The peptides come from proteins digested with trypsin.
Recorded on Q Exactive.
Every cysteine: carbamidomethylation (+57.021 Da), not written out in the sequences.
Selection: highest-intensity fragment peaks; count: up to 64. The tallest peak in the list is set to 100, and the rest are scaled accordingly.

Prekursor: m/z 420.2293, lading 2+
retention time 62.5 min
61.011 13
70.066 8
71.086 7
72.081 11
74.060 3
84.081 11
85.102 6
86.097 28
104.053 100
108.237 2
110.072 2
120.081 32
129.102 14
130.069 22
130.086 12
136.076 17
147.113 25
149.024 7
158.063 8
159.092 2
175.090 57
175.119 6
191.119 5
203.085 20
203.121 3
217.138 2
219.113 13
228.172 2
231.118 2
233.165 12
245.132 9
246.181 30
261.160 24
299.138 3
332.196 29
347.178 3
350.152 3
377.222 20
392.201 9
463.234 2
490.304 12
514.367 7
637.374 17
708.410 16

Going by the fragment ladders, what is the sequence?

A precursor at m/z 420.2293 with charge 2+ means a neutral mass of 838.444 Da.

y ions, from the C-terminus, starting at water plus a proton (19.018):
y1 147.113: +128.095 = K
y2 246.181: +99.068 = V
y3 377.222: +131.041 = M
y4 490.304: +113.082 = L/I
y5 637.374: +147.070 = F
y6 708.410: +71.036 = A
From the end of the y ladder to the whole peptide (MH+): 131.04 = M

b ions, from the N-terminus, starting at a proton (1.007):
b2 203.085: +202.078 = a gap that fits A + M, or D + S, or T + T (order open)
b3 350.152: +147.067 = F
b4 463.234: +113.082 = L/I
Taking water and the last b ion from MH+ leaves 358.21 = a gap that this step does not resolve

With a calculated mass of 838.445 Da, MAFLMVK is the matched peptide. The ladders do not distinguish L from I.

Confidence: 0.99
Marked peaks:
72.081  imm(V)
84.081  imm(K-NH3)
86.097  imm(L/I)
104.053  imm(M)
120.081  imm(F)
129.102  y(1)-H2O
130.086  y(1)-NH3
147.113  y(1)
175.090  a(2)
191.119  AF-CO internal
203.085  b(2)
203.121  MV-CO internal
217.138  LM-CO internal
219.113  AF internal
228.172  y(2)-H2O
231.118  MV internal
233.165  FL-CO internal
245.132  LM internal
246.181  y(2)
261.160  FL internal
332.196  AFL internal
350.152  b(3)
377.222  y(3)
392.201  FLM internal
463.234  b(4)
490.304  y(4)
637.374  y(5)
708.410  y(6)